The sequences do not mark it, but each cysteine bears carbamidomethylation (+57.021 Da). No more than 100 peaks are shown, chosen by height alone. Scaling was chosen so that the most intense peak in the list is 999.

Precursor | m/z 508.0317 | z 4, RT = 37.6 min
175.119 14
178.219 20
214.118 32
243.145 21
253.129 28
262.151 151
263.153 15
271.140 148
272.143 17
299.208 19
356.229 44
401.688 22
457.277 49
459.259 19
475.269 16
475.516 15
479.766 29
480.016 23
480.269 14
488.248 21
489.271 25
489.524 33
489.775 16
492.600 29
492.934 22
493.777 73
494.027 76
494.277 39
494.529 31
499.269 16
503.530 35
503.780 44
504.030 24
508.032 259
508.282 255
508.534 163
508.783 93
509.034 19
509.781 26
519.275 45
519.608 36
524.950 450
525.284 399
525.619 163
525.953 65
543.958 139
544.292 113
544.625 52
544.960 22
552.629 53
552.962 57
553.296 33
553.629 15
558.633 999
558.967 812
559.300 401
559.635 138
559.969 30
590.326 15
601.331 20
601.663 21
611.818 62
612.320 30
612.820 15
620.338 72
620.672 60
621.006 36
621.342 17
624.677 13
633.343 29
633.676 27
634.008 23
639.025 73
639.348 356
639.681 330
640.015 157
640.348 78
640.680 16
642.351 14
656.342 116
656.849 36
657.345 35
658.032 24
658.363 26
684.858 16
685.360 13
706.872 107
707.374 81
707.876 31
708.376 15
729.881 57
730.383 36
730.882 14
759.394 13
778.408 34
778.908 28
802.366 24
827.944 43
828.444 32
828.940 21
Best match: LK(gg)TPPRPQGQRPAPESR, confident
Formula: C86H145N31O26
Theoretical neutral mass: 2028.0977 Da
Bonds covered: 9 of 16
Organism: Homo sapiens
Neutral mass: 2028.098 Da
Order taken from the database: P5-R6, P7-R11, P12-A13, P14-E15
Fragment annotation:
y1: 175.119
y2: 262.151
y4: 488.248
y6: 656.342
y11^2+: 611.818
y13^3+: 492.600
y14^3+: 524.950
y15^3+: 558.633
y16^3+: 639.348
b2: 356.229
b3: 457.277
y5-18^2+: 271.140
y13-17^2+: 729.881
y14-17^2+: 778.408
precursor-18^4+: 503.530
precursor-17^4+: 503.780
precursor^4+: 508.032
PPRPQG internal: 633.343
y2 13C: 263.153
y13^3+ 13C: 492.934
precursor-17^4+ 13C: 504.030
precursor^4+ 13C: 508.282
precursor^4+ 13C2: 508.534
precursor^4+ 13C3: 508.783
y14^3+ 13C: 525.284
y14^3+ 13C2: 525.619
y14^3+ 13C3: 525.953
y15^3+ 13C: 558.967
y15^3+ 13C2: 559.300
y15^3+ 13C3: 559.635
y11^2+ 13C: 612.320
y11^2+ 13C2: 612.820
y16^3+ 13C: 639.681
y16^3+ 13C2: 640.015
y16^3+ 13C3: 640.348
y6 13C: 657.345
y13-17^2+ 13C: 730.383
y13-17^2+ 13C2: 730.882
y14-17^2+ 13C: 778.908

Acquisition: The origin of the sample is Homo sapiens. Conditions of this sample: strain: HEK293T; material: cells; genotype: mysterin wild type overexpression; extract: K-ε-GG ubiquitin remnant peptide enrichment. The protease here was trypsin. Which instrument and fragmentation? Orbitrap Fusion Lumos and HCD.